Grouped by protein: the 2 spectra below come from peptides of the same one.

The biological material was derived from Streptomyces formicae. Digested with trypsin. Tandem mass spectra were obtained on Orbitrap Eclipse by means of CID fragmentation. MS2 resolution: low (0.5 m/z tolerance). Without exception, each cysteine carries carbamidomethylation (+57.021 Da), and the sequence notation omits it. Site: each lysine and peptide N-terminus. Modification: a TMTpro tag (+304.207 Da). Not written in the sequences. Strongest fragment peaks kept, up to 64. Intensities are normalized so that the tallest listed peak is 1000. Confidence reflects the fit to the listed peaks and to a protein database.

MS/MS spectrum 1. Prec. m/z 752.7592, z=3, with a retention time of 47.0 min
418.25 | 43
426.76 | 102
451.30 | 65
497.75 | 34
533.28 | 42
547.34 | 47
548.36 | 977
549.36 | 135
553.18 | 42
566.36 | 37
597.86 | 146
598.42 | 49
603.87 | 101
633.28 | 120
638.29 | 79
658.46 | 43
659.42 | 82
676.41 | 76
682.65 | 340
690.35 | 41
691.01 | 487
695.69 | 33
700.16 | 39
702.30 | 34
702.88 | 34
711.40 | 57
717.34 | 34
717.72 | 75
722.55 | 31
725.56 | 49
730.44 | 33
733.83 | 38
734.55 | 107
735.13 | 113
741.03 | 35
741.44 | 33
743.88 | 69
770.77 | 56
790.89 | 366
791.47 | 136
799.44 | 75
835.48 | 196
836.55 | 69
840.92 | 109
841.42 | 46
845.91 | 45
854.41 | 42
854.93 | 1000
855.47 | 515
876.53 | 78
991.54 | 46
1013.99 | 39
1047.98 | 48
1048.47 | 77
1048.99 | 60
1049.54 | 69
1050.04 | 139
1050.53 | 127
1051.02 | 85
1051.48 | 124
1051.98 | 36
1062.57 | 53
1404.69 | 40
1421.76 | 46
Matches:
1. KDAAAEADEAQPK - 0.99
Ion assignments: b(11)^2+ (854.93), y(2) (548.36), b(8)^2+ (691.01), b(10)^2+ (790.89), b(2)-17 (835.48), b(6)^2+ (597.86), y(2) 13C (549.36), b(7)^2+ (633.28), b(2)^2+ (426.76), y(3)-17 (659.42), y(5) (876.53), y(3) (676.41), b(2)-17 13C (836.55), y(1) (451.30), y(7) (1062.57), y(6) (991.54), y(11) (1404.69), y(11)^2+ (702.88), y(4)-17 (730.44)

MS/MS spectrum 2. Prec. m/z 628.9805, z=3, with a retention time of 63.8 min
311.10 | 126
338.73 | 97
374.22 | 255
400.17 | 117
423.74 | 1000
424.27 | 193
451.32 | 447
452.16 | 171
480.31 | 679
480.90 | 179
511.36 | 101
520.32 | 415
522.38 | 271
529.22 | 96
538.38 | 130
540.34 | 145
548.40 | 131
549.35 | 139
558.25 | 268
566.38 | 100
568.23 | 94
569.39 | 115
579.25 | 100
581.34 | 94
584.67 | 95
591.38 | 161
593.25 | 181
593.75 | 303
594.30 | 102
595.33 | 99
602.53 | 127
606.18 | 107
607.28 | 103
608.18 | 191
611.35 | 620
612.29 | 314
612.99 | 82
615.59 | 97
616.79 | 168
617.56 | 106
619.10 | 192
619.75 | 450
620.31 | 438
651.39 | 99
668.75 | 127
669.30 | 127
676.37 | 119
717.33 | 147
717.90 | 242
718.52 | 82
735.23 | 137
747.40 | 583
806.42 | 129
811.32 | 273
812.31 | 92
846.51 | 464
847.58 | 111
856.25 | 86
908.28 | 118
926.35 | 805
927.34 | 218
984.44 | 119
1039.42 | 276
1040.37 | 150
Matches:
1. NSIGAVLDDDEYNR - 0.99
Ion assignments: b(6)^2+ (423.74), y(7) (926.35), b(7)^2+ (480.31), b(5) (747.40), b(6) (846.51), y(8)^2+ (520.32), y(8) (1039.42), y(6) (811.32), y(7) 13C (927.34), a(3) (591.38), y(8) 13C (1040.37), b(11)^2+ (717.33), b(4) (676.37), b(6) 13C (847.58), y(4) (581.34), y(6) 13C (812.31)

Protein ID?
Preprotein translocase subunit YajC (KY5_1301c, A0A291Q3N5).

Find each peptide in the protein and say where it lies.
NSIGAVLDDDEYNR (76-89), KDAAAEADEAQPK (132-144).

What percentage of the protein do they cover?
Sequence coverage: 27/153 residues, 18%.